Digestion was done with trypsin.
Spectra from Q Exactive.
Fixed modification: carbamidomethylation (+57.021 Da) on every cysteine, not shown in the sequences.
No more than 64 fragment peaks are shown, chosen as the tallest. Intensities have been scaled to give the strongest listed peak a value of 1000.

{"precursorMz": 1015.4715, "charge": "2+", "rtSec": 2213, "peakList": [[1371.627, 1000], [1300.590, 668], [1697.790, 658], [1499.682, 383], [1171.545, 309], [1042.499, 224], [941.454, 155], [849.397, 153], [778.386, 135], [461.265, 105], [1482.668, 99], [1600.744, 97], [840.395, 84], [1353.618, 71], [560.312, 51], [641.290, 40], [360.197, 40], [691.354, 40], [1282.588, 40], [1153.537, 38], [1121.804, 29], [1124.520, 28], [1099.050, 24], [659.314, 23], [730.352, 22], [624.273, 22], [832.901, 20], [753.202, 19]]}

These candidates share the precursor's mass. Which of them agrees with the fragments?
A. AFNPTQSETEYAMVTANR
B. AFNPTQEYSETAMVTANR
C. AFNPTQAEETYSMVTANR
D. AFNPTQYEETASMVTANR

C

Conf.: secure
Identified fragments:
y3	360.197
y5	560.312
b6	659.314
y6	691.354
b7	730.352
y7	778.386
y15-H2O^2	840.395
y15^2	849.397
y8	941.454
y9	1042.499
y10-H2O	1153.537
y10	1171.545
y11-H2O	1282.588
y11	1300.590
y12-H2O	1353.618
y12	1371.627
y13-NH3	1482.668
y13	1499.682
y14	1600.744
y15	1697.790